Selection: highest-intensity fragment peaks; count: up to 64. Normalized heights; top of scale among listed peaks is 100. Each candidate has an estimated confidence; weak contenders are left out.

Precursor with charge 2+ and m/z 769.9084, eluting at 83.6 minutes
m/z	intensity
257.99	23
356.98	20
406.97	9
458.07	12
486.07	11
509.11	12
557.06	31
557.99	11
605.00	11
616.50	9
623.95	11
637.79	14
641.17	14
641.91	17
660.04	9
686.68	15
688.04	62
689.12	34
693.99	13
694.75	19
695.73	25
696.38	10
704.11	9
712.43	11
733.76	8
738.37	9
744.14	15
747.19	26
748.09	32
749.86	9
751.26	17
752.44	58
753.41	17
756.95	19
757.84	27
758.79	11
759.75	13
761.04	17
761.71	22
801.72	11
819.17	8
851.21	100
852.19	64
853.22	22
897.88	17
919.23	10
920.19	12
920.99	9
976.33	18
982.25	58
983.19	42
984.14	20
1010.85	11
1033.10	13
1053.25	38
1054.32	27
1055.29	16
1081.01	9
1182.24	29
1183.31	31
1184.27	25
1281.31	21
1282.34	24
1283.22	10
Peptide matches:
  WAVEAMPTFVFLK (99%)
PTMs: none; Formula: C76H111N15O17S; Monoisotopic mass: 1537.8003 Da; Mass error: +1.3 ppm; Intensity explained: 47%; Backbone bonds with an ion: 7 of 12; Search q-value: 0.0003; Precursor neutral mass: 1537.802 Da; Residues the ladder does not order: W1-A2, P7-F9, F11-K13
Fragment ions: y7 = 851.21, y7 isotope = 852.19, b6 = 688.04, y8 = 982.25, y8 isotope = 983.19, y9 = 1053.25, b6 isotope = 689.12, b5 = 557.06, y10 = 1182.24, y9 isotope = 1054.32, b2 = 257.99, y11 = 1281.31, b3 = 356.98, y11++ = 641.17, b9 = 1033.10, a4 = 458.07, b4 = 486.07, b5 isotope = 557.99, y3 = 406.97, a6 = 660.04

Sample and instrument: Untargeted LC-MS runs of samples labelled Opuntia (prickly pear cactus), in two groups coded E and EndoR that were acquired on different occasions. Protease used: trypsin. The experiment used CID for fragmentation. The fragment scans are low resolution (about ±0.5 m/z).